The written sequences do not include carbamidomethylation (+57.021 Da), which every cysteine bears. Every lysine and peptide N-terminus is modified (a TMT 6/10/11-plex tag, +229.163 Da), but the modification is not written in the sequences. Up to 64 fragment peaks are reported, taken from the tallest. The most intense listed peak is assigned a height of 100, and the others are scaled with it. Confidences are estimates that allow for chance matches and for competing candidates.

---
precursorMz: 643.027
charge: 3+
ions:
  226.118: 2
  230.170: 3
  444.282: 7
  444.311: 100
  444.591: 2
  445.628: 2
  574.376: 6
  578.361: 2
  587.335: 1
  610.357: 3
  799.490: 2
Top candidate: GATQGPSAGTAPQPTK
Certainty: 60%
Competing matches: none of these - 40%
Measured neutral mass: 1926.059 Da
Identified fragments: 230.170 (cleaved tag), 574.376 (y3+), 587.335 (b4+), 799.490 (y5+)

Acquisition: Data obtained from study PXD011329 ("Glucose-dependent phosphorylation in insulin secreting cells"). Sample source (organism): Rattus norvegicus. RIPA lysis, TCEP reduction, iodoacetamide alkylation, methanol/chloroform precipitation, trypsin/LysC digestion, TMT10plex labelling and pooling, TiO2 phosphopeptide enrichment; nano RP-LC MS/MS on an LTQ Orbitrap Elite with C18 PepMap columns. Sample details: strain: INS-1E; material: cell lysate; medium: Krebs-Ringer bicarbonate HEPES buffer; multiplexed conditions: high glucose 16.7 mM and low glucose 2.5 mM at 5, 30 and 60 min. Cleavage enzyme: trypsin. MS used: LTQ Orbitrap Elite.